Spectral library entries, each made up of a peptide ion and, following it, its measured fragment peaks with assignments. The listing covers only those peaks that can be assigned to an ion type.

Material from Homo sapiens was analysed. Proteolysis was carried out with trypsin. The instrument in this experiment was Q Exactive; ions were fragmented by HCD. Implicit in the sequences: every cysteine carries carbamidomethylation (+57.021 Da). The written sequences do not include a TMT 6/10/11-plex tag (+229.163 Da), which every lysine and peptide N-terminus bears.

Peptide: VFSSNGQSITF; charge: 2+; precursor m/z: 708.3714
120.081 24 F immonium
166.086 42 y1
215.139 18 int. IT
230.170 100 cleaved tag
267.134 52 y2
301.244 22 a1
302.172 16 int. SIT
329.239 75 b1
476.307 66 b2
545.329 19 b3-H2O
563.339 80 b3
622.376 16 a4
632.362 24 b4-H2O
650.372 56 b4
736.420 18 a5
764.415 61 b5
821.435 64 b6
921.499 23 a7
949.494 58 b7
1008.530 17 a8
1018.516 74 b8-H2O
1036.524 47 b8
Match confidence: 99%

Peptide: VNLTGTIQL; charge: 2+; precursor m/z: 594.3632
132.102 14 y1
230.170 35 cleaved tag
242.150 99 y2-H2O
243.134 50 y2-NH3
260.160 10 y2
301.243 16 a1
329.238 28 b1
415.286 5 a2
443.281 75 b2
528.371 33 a3
556.365 83 b3
629.415 6 a4
657.413 54 b4
696.425 10 b5-H2O
714.434 74 b5
787.487 58 a6
797.471 83 b6-H2O
815.482 100 b6
900.570 10 a7
910.557 6 b7-H2O
928.568 9 b7
Match confidence: 99%